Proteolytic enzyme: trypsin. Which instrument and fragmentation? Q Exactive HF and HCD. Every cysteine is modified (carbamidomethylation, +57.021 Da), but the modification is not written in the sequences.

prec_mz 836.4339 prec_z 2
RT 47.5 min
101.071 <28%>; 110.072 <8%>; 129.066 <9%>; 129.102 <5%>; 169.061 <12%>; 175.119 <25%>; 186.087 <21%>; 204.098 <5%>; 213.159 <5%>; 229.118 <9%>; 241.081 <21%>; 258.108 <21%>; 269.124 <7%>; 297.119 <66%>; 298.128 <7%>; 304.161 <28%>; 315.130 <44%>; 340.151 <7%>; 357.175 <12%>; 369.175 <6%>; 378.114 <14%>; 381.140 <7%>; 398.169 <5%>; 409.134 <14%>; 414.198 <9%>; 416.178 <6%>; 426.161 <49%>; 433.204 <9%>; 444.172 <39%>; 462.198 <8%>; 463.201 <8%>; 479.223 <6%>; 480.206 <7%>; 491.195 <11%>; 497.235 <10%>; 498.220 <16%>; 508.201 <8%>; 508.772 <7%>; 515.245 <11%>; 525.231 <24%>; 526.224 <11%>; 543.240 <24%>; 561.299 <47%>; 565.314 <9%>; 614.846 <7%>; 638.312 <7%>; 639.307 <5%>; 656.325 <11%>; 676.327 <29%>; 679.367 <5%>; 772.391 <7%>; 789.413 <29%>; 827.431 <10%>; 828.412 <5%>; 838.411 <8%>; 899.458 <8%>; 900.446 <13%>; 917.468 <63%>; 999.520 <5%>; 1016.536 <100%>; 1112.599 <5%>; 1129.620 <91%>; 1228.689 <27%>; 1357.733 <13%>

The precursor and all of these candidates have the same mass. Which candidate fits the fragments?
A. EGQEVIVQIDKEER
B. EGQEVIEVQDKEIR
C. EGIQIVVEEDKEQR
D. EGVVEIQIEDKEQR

Pick A, EGQEVIVQIDKEER. Per candidate, the matched b and y ions number 19 for A, 13 for B, 1 for C and 2 for D.

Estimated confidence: firm, 99%
Labelled peaks:
101.071,imm(Q)
169.061,b2-H2O
175.119,y1
186.087,internal-GQ
213.159,internal-VI
229.118,internal-EV
258.108,internal-QE
297.119,b3-H2O
304.161,y2
315.130,b3
357.175,internal-QEV
414.198,internal-GQEV
416.178,y3-NH3
426.161,b4-H2O
433.204,y3
444.172,b4
508.772,y8^2+
515.245,a5
525.231,b5-H2O
543.240,b5
561.299,y4
565.314,y9^2+
614.846,y10^2+
638.312,b6-H2O
656.325,b6
676.327,y5
679.367,y11^2+
789.413,y6
827.431,prec-H2O^2+
899.458,y7-H2O
900.446,y7-NH3
917.468,y7
1016.536,y8
1112.599,y9-NH3
1129.620,y9
1228.689,y10
1357.733,y11